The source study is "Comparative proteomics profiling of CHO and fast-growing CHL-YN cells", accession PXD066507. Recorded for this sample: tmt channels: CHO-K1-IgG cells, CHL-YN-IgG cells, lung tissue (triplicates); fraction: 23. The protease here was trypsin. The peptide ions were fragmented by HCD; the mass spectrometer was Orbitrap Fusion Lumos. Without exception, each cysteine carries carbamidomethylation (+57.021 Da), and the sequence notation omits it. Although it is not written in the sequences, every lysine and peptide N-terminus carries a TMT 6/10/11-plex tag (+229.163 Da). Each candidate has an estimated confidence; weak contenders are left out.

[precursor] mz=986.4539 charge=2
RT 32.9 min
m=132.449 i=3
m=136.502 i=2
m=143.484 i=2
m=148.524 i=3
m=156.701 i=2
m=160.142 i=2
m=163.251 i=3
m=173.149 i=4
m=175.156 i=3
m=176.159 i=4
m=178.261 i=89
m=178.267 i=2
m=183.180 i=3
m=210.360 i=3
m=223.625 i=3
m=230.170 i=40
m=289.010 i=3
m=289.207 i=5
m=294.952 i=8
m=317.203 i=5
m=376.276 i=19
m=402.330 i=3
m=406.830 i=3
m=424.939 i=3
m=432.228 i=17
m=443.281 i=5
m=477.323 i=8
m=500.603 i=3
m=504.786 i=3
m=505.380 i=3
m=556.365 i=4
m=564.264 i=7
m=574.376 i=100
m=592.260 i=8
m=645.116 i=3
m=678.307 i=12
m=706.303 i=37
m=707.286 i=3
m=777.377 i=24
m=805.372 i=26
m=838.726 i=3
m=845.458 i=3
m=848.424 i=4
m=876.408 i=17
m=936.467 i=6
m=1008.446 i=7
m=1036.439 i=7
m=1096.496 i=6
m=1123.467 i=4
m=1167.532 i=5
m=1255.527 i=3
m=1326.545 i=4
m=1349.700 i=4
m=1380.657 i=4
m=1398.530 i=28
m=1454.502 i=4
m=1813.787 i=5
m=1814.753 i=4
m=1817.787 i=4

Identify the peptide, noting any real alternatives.
SDCNVACSCDPTK (very high)

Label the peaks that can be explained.
230.170 is intact tag | 289.207 is a(1) | 317.203 is b(1) | 376.276 is y(1) | 432.228 is b(2) | 477.323 is y(2) | 556.365 is y(3)-H2O | 564.264 is a(3) | 574.376 is y(3) | 592.260 is b(3) | 678.307 is a(4) | 706.303 is b(4) | 777.377 is a(5) | 805.372 is b(5) | 876.408 is b(6) | 936.467 is y(6) | 1008.446 is a(7) | 1036.439 is b(7) | 1096.496 is y(7) | 1123.467 is b(8) | 1167.532 is y(8) | 1380.657 is y(10) | 1398.530 is b(10)